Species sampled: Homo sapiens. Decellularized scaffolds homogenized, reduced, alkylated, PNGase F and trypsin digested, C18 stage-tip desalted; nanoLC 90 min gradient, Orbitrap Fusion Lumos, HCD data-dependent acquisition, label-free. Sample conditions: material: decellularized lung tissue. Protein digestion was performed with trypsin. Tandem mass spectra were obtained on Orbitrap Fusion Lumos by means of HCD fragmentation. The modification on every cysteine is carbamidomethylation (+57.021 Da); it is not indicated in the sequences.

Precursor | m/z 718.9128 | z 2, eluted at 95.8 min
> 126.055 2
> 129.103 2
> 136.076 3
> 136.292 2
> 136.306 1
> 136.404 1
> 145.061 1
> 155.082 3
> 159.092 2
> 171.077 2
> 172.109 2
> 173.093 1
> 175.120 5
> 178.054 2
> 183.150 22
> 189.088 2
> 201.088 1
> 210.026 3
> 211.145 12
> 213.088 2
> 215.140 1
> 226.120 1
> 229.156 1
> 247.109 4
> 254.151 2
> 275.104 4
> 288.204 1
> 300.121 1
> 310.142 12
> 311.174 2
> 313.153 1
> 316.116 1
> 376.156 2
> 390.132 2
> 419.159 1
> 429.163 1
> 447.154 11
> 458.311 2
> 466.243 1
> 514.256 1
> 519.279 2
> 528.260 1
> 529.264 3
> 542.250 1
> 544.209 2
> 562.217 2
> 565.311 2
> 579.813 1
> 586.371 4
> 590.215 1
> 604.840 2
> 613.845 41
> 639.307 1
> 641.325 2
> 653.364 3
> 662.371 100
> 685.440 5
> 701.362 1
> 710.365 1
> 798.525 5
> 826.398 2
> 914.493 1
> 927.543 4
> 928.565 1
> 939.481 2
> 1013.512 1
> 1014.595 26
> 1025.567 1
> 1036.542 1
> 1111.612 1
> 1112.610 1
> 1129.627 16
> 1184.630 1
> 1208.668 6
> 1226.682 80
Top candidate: LPPN[Deamidated]SELVQAVLR
Confidence: 99%
Elemental formula: C64H109N17O20
Precursor mass error: +5.3 ppm
Intensity explained: 78%
Cleavages seen: 10 of 12
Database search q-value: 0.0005
Measured neutral mass: 1435.811 Da
Fragment annotation:
y1 175.120
a2 183.150
b2 211.145
internal PN[Deamidated] 213.088
y2 288.204
internal PN[Deamidated]S 300.121
internal PPN[Deamidated] 310.142
internal PN[Deamidated]SE 429.163
y4 458.311
internal PN[Deamidated]SEL 542.250
y5 586.371
y11-H2O^2 604.840
y11^2 613.845
b6 639.307
y12-H2O^2 653.364
y12^2 662.371
y6 685.440
y7 798.525
y9 1014.595
y10-H2O 1111.612
y10-NH3 1112.610
y10 1129.627
y11-H2O 1208.668
y11 1226.682